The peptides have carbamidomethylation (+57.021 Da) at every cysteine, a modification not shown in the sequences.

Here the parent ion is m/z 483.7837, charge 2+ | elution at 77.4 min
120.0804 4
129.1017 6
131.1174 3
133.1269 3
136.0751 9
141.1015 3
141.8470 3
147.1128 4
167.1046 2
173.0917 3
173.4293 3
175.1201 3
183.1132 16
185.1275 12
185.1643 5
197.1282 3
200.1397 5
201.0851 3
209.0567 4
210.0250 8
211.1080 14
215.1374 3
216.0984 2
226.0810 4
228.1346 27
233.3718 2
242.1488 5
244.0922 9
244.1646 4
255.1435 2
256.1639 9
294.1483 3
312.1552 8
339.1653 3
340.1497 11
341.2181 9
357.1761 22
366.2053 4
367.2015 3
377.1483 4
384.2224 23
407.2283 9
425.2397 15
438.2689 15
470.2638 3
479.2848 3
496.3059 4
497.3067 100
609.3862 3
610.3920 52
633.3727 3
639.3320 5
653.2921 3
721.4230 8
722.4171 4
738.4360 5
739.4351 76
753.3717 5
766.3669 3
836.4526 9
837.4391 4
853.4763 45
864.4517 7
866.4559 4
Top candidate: LNEILQAR[Label:13C(6)15N(4)] - almost certain
PTMs: a heavy SILAC label on R8
Theoretical neutral mass: 965.5533 Da
Error: -0.5 ppm
Intensity explained: 67%
Bond coverage: 7 of 7
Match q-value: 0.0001
Annotation:
185.1275	y1 +R[Label:13C(6)15N(4)]
256.1639	y2 +A
384.2224	y3 +Q
497.3067	y4 +L
610.3920	y5 +I
739.4351	y6 +E
853.4763	y7 +N
228.1346	b2 +LN
357.1761	b3 +E
470.2638	b4 +I
721.4230	y6-H2O
836.4526	y7-NH3
211.1080	b2-NH3
339.1653	b3-H2O
340.1497	b3-NH3
200.1397	a2
216.0984	internal NE-CO
226.0810	internal NE-H2O
242.1488	internal LQ
244.0922	internal NE

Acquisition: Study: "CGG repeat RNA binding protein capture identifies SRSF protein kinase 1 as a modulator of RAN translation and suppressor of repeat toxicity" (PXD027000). organism=Homo sapiens. Conditions of this sample: strain: HEK293T; material: cells; extract: FLAG pull-down of PP7-tagged RNA. The peptides come from proteins digested with trypsin. Tandem mass spectra were obtained on Orbitrap Fusion by means of HCD fragmentation.